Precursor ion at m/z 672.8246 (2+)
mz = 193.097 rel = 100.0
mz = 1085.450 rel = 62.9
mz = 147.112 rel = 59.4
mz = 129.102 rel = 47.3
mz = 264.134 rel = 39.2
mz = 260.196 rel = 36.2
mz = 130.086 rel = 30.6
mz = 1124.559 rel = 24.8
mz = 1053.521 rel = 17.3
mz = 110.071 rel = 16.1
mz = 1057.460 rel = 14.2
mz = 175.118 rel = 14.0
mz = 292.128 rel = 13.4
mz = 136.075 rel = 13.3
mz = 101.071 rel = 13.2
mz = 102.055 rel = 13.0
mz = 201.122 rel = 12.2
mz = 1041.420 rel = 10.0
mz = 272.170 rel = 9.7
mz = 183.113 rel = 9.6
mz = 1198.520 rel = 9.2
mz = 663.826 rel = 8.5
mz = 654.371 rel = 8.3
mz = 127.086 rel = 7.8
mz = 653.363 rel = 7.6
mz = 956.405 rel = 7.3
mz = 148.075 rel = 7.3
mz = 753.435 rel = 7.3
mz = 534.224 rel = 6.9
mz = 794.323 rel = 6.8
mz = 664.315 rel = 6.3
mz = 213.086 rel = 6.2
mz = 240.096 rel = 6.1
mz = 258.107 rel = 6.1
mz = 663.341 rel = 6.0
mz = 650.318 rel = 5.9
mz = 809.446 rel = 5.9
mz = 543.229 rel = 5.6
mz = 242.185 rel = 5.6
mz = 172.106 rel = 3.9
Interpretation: [Carbamidomethyl]-YAEDRYTEIK
Certainty: 85%
Mods: carbamidomethylation on the N-terminus; Elemental formula: C59H89N15O21; Precursor error: -0.8 ppm; Intensity explained: 76%; From protein: Elongation factor 1 alpha (Q5EUA2); Residues: 144-153; Stretches of unproven order: E3-D4, R5-T7
Marked peaks:
ion	m/z
y_1	147.112
y_2	260.196
y_6	809.446
y_8	1053.521
y_9	1124.559
b_2	292.128
b_7	956.405
b_8	1085.450
b_8(2+)	543.229
b_9	1198.520
y_1-H2O	129.102
y_1-NH3	130.086
y_2-H2O	242.185
b_8-H2O(2+)	534.224
a_1	193.097
a_2	264.134
a_8	1057.460
prec-H2O(2+)	663.826
prec-NH3(2+)	664.315
imm E	102.055
imm Y	136.075

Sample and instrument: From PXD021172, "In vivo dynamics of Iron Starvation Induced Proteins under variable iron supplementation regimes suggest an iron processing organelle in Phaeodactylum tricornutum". Organism(s): Phaeodactylum tricornutum. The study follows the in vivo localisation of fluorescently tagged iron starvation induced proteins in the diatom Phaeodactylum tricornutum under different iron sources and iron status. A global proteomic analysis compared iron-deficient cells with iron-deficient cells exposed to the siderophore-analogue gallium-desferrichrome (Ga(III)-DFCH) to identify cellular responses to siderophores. Sample details: material: cells. The protease used was trypsin. For these measurements the instrument was Q Exactive Plus.